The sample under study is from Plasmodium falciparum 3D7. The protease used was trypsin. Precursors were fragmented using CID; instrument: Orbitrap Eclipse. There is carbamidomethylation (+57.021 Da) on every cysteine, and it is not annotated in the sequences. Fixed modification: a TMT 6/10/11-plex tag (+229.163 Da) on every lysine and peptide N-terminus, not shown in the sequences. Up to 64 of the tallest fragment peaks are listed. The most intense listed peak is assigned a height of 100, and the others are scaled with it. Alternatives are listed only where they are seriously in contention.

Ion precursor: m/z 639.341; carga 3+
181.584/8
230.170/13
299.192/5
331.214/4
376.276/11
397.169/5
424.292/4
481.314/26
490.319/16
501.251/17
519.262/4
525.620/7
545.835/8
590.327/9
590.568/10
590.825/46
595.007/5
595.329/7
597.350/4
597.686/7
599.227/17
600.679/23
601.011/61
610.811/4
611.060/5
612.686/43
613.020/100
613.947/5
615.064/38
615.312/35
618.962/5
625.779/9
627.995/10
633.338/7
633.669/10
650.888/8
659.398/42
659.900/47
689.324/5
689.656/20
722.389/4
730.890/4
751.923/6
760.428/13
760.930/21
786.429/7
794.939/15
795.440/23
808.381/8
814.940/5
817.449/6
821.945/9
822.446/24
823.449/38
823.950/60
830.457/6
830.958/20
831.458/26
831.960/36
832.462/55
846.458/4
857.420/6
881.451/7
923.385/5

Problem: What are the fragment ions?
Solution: [(376.276, "y1 +K"), (424.292, "y3++ +NK"), (481.314, "y4++ +N"), (545.835, "y5++ +E"), (659.398, "y7++ +NL"), (760.428, "y9++ +SD"), (397.169, "b1 +S[Phospho]"), (599.227, "b3 +SD"), (650.888, "y7-NH3++"), (501.251, "b3-H3PO4"), (857.420, "b6-H3PO4"), (633.338, "precursor-H2O+++"), (633.669, "precursor-NH3+++"), (230.170, "intact tag"), (659.900, "y7++ isotope"), (760.930, "y9++ isotope")]

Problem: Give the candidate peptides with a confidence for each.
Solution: S[Phospho]SDNLENNKK
How sure: 90%
Also possible: S[Phospho]SDNLENKNK (prob. 5%)
Two adjacent residues could be the other way round.

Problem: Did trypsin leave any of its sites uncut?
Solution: 1, located after K9.